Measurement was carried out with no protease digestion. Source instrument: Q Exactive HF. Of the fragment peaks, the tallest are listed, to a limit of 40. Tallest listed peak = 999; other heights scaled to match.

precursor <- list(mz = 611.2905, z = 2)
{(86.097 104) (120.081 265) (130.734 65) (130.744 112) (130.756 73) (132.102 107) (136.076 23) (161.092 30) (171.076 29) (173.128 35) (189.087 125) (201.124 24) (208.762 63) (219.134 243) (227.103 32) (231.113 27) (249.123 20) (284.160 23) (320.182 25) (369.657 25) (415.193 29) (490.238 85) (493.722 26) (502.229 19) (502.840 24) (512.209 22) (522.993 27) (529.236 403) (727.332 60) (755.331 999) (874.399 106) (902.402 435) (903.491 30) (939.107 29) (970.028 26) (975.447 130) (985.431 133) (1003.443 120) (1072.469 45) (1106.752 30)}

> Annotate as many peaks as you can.
755.33 [b6], 902.40 [b7], 529.24 [b4], 120.08 [imm. F], 219.13 [y2], 985.43 [b8-H2O], 975.45 [a8], 189.09 [int. TS], 1003.44 [b8], 132.10 [y1], 874.40 [a7], 86.10 [imm. L/I], 727.33 [a6], 1072.47 [b9-H2O], 227.10 [int. PE], 161.09 [int. TS-CO], 171.08 [int. TS-H2O], 415.19 [b3], 231.11 [int. FT-H2O], 369.66 [b6-NH3^2], 320.18 [y3], 201.12 [y2-H2O], 512.21 [b4-NH3], 249.12 [int. FT], 502.23 [b8^2]

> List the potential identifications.
REENPEFTSL
Estimated confidence: confident
Next best: none

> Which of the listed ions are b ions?
b3, b4, b6, b7 and b8.

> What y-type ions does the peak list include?
y1, y2 and y3.